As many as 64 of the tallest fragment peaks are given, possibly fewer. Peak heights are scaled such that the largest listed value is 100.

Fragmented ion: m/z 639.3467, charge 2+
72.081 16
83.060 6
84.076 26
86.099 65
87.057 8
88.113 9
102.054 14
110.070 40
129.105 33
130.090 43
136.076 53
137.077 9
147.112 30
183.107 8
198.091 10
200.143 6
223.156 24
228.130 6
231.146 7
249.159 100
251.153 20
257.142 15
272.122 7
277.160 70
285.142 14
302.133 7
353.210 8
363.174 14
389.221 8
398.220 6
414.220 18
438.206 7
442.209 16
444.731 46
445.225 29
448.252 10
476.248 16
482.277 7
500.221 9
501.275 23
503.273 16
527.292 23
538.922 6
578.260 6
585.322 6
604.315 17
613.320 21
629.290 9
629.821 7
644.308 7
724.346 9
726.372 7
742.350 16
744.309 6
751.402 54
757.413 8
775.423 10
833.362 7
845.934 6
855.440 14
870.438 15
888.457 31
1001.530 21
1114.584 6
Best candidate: LYIHFTNLEK (0.99)
Modified residues: none
Theoretical neutral mass: 1276.6816 Da
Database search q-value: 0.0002
Protein: Multiple inositol polyphosphate phosphatase 1 (100578307, A0A7M7G9X0)
Organism: Apis mellifera
Termini: one end was not made by the enzyme
Fragment annotation: 86.099 imm L/I | 87.057 imm N | 102.054 imm E | 110.070 imm H | 129.105 y(1)-H2O | 130.090 y(1)-NH3 | 136.076 imm Y | 137.077 imm Y iso1 | 147.112 y(1) | 200.143 internal NL-CO | 223.156 internal IH-CO | 228.130 internal NL | 249.159 a(2) | 251.153 internal IH | 277.160 b(2) | 398.220 internal IHF | 444.731 y(7)++ | 445.225 b(7)++ | 476.248 internal FTNL | 500.221 internal HFTN | 501.275 y(8)++ | 503.273 y(4) | 527.292 b(4) | 604.315 y(5) | 751.402 y(6) | 757.413 b(6)-H2O | 775.423 b(6) | 870.438 y(7)-H2O | 888.457 y(7) | 1001.530 y(8) | 1114.584 b(9)-NH3

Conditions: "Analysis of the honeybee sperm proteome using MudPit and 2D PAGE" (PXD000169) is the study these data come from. The sample was sourced from Apis mellifera. Sample details: material: sperm; time: adult male, 2-3 weeks after emergence; method: MudPIT, strong cation exchange then C18, Agilent QTOF. enzyme=trypsin.